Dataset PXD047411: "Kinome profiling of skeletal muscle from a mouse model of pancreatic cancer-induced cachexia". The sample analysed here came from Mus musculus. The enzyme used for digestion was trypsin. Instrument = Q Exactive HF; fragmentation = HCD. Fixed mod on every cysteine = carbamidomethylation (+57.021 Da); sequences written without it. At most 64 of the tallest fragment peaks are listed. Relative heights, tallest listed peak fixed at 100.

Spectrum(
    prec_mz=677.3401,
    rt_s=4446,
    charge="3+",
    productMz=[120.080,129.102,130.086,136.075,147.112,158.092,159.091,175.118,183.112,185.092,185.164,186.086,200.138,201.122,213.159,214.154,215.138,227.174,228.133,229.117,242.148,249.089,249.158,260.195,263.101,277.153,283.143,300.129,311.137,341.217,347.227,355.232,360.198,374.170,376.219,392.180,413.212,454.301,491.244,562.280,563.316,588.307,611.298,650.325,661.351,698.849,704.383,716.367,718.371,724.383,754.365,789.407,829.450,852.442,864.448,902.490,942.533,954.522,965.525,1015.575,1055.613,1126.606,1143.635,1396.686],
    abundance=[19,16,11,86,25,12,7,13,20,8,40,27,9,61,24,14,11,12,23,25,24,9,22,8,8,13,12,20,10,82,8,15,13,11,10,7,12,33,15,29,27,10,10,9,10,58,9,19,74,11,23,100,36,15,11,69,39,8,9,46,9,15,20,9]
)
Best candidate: EVYLEPSEEHIEEVSLK (0.90)
Cleavages seen: 9 of 16; Organism: Mus musculus; Residues whose order the peaks leave open: E1-V2, L4-E5, S7-E9, H10-I11, E12-V14
Fragment matches: 129.10 = y1-H2O, 130.09 = y1-NH3, 136.08 = imm. Y, 147.11 = y1, 201.12 = a2, 215.14 = y4-NH3^2, 229.12 = b2, 260.20 = y2, 347.23 = y3, 374.17 = b3-H2O, 376.22 = int(VYL), 392.18 = b3, 650.33 = y11^2, 698.85 = y12^2, 704.38 = y6, 754.37 = y13-H2O^2, 954.52 = y8, 1396.69 = y12
Another precursor seems to contribute: M[+15.9949]EGDLNEMEIQLNHANR (3+), giving 175.12 = y1, 360.20 = y3, 611.30 = y5, 724.38 = y6, 852.44 = y7, 965.53 = y8